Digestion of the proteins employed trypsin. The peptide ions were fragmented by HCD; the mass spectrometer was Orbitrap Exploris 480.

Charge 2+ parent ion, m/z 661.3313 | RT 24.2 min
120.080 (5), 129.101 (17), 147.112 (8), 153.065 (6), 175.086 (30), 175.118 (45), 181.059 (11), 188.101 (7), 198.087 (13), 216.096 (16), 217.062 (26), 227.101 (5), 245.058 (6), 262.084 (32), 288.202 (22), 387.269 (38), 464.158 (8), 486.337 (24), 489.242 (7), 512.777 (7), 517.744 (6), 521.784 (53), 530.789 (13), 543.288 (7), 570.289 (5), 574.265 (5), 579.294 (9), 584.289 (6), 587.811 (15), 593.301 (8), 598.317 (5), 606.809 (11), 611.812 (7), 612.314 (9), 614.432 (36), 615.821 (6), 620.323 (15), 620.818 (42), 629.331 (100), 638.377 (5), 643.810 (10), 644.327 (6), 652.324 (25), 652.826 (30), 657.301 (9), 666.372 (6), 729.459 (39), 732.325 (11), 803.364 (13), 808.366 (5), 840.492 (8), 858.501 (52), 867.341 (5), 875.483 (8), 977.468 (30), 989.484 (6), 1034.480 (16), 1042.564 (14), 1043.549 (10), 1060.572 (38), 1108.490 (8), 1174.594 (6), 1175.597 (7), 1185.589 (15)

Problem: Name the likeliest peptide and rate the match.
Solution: M[+15.9949]NW[+15.9949]EDKVVIR, probability 90%

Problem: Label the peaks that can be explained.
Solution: 629.331 [precursor-CH4SO++], 521.784 [y8-H2O++], 858.501 [y7+], 175.118 [y1+], 729.459 [y6+], 1060.572 [y8+], 387.269 [y3+], 614.432 [y5+], 262.084 [b2+], 652.826 [precursor-H2O++ M+1], 652.324 [precursor-H2O++], 486.337 [y4+], 288.202 [y2+], 587.811 [y9++], 1042.564 [y8-H2O+], 530.789 [y8++], 198.087 [b2-CH4SO+], 1043.549 [y8-NH3+], 579.294 [y9-NH3++], 464.158 [b3+], 840.492 [y7-H2O+], 245.058 [b2-NH3+], 574.265 [b9++]

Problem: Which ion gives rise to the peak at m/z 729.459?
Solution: The signal at m/z 729.459 corresponds to y6+, namely the last 6 residues (DKVVIR), charge 1+.

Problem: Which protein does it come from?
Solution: Vitellogenin-6 (vit-6, P18948), residues 949 to 958.